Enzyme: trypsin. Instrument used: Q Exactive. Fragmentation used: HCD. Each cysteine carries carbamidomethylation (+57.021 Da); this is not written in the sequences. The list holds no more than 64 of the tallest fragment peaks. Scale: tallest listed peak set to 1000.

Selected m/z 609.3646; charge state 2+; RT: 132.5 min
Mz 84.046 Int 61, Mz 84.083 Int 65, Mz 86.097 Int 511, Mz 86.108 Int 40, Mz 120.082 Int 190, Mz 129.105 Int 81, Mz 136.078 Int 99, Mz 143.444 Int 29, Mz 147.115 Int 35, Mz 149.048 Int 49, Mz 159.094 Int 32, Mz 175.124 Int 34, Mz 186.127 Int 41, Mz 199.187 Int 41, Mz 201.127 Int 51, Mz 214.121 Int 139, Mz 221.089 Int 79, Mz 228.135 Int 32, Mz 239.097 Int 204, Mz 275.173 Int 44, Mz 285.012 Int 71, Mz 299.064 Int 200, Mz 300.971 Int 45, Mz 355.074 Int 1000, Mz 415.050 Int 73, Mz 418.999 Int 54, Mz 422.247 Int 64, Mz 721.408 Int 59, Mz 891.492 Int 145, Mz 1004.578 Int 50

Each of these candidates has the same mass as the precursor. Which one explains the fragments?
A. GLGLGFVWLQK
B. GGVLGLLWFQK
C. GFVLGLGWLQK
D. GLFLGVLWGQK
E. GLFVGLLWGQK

Candidate B.

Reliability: confident
Annotated peaks:
imm L/I: 86.10
imm F: 120.08
y7: 891.49
b3: 214.12
imm K-NH3: 84.08
y3: 422.25
imm Q-NH3: 84.05
y5: 721.41
y8: 1004.58
y2: 275.17
a3: 186.13
y1: 147.12
imm W: 159.09